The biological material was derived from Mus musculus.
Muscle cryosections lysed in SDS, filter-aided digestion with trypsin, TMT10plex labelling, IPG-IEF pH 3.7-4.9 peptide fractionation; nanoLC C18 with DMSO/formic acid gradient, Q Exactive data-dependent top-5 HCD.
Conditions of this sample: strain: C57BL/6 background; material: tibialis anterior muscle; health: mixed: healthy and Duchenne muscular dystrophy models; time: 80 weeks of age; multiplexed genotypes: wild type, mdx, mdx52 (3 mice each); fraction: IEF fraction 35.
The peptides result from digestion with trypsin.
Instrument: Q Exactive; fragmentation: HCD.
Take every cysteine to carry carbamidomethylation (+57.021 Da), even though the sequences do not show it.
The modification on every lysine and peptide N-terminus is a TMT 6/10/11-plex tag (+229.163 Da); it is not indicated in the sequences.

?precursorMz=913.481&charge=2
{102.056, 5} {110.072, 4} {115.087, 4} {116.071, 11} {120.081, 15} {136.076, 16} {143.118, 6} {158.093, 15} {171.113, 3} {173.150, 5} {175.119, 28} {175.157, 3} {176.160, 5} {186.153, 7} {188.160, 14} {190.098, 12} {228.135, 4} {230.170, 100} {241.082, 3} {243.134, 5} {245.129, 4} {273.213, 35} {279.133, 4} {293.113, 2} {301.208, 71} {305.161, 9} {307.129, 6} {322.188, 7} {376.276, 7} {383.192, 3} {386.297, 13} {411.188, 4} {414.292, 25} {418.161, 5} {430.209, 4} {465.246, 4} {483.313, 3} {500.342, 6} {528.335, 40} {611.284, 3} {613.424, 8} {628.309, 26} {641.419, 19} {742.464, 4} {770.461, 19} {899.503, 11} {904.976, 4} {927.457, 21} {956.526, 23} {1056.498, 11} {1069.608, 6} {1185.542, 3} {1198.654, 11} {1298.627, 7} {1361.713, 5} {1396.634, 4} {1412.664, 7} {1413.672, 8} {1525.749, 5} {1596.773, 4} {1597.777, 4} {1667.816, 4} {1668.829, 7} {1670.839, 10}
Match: ALNLEEGIEYE[+14.0157]FR, 90%
Matched intensity: 82% | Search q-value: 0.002 | Organism: Mus musculus | Stretches of unproven order: none
Marked peaks:
- tag ion, 230.170
- b1, 301.208
- b3, 528.335
- a1, 273.213
- y1, 175.119
- y4, 628.309
- b2, 414.292
- b7, 956.526
- y7, 927.457
- b5, 770.461
- b4, 641.419
- imm. Y, 136.076
- y1-NH3, 158.093
- imm. F, 120.081
- a2, 386.297
- b6, 899.503
- y8, 1056.498
- b9, 1198.654
- y2-NH3, 305.161
- a4, 613.424
- y11 M+1, 1413.672
- y2, 322.188
- y11, 1412.664
- y10, 1298.627
- b8, 1069.608
- internal-GI-CO, 143.118
- a3, 500.342
- internal-YE[+14.0157], 307.129
- internal-LE, 243.134
- y12, 1525.749
- b10, 1361.713
- imm. E, 102.056
- y3, 465.246
- internal-YE[+14.0157]-CO, 279.133
- internal-LN, 228.135
- a5, 742.464
- precursor-NH3++, 904.976
- y4-NH3, 611.284
- y9, 1185.542
- internal-GI, 171.113
- internal-EY, 293.113